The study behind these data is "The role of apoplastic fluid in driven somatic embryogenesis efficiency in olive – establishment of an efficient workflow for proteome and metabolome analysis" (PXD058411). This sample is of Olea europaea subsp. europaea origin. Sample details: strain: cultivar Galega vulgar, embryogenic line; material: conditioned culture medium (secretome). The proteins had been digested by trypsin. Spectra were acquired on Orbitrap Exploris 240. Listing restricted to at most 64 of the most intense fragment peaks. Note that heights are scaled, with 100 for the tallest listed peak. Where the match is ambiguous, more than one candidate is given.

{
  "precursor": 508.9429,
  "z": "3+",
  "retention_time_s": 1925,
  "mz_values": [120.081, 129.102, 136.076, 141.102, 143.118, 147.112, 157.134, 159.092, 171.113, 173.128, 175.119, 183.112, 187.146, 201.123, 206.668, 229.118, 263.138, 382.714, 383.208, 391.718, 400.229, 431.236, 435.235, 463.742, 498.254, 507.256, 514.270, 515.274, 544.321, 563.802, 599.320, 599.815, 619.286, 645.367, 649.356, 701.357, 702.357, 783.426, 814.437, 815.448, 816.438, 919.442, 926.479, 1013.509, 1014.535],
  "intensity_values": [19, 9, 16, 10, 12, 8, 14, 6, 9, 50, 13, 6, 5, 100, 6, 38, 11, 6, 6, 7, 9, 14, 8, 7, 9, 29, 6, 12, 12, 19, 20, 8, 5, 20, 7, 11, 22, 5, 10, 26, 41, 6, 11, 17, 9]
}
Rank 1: DLVALSGSHTIGQAR
ID confidence: firm, 99%
Formula: C64H109N21O22
Calculated mass: 1523.8056 Da
Matched intensity: 51%
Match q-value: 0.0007
Protein match: Peroxidase (OLEA9_A064890, A0A8S0PTA3)
Residues: 183-197
Protein's organism: Olea europaea
Neutral mass: 1523.807 Da
Order not fixed by the main ion series: D1-L2, G12-A14
Identified fragments: 201.123 = a2, 229.118 = b2, 507.256 = y10++, 645.367 = y6, 599.320 = y12++, 563.802 = y11++, 1013.509 = y10, 431.236 = y4, 175.119 = y1, 544.321 = y5, 143.118 = internal VA-CO, 926.479 = y9, 171.113 = internal VA, 498.254 = y10-H2O++, 435.235 = y8++, 391.718 = y7++, 463.742 = y9++, 383.208 = y7-NH3++, 382.714 = y7-H2O++